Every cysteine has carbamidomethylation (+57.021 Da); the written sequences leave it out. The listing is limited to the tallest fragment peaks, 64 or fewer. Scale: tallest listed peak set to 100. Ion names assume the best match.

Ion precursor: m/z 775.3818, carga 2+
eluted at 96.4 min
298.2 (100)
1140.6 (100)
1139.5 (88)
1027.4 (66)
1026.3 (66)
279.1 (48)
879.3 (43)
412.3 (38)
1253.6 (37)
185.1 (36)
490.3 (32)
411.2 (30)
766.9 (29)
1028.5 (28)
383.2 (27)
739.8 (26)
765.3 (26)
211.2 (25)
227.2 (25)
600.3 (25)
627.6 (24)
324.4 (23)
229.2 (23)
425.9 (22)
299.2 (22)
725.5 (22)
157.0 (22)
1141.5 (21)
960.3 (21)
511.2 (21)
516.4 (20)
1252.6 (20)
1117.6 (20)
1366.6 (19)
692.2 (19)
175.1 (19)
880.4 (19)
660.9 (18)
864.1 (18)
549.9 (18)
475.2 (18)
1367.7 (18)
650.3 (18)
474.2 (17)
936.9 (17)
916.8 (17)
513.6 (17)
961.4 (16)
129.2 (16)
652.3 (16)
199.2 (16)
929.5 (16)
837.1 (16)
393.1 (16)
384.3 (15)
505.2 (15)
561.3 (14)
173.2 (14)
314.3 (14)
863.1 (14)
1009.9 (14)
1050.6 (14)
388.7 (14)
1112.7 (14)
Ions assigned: 490.3 y4; 650.3 y5 +C; 765.3 y6 +D; 879.3 y7 +N; 1026.3 y8 +F; 1139.5 y9 +I; 1252.6 y10 +I; 185.1 b2 +SP; 298.2 b3 +L; 411.2 b4 +I; 383.2 y6++ or a4; 880.4 y7 13C
Likeliest peptide: SPLIIFNDCDLDK
Posterior probability: 99%
Other candidates: nothing close
Modifications: only the fixed ones | Chemical formula: C68H108N16O23S | Error: -0.2 ppm | Share of listed intensity explained: 30% | Bonds covered: 8 of 12 | Taxon: Danio rerio

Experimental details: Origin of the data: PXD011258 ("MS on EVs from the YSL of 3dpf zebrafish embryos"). The sample analysed here came from Danio rerio. Protein cleavage by trypsin. Mass spectrometer: LTQ Orbitrap. Fragmentation method: HCD. Expect fragment mass errors of up to 0.5 m/z.